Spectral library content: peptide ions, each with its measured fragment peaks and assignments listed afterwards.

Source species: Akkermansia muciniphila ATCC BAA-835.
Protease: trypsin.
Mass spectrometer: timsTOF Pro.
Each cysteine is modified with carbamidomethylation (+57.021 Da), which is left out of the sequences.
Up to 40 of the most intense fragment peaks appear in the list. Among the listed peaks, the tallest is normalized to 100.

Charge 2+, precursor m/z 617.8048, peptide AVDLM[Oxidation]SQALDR
286.138 20 b3
376.147 5
376.158 6
393.175 7
399.221 12 b4
403.228 10 y3
447.186 6
474.267 20 y4
524.285 7
526.310 4
532.748 8 y9^2
538.293 6
546.258 16 b5
594.322 6
602.323 18 y5
609.305 6
609.771 5
633.281 5 b6
678.347 8
689.354 78 y6
709.344 6
713.379 8
772.391 18 y7-64
806.402 6
818.372 8 y7-18
836.391 52 y7
885.474 10 y8-64
923.519 6
949.467 21 y8
987.445 9
1000.505 25 y9-64
1064.502 33 y9
1152.585 8
1171.605 8
1198.569 7
1217.579 11
1218.530 10
1218.566 9
1234.593 100
1236.567 33
Conf.: very strong, 99%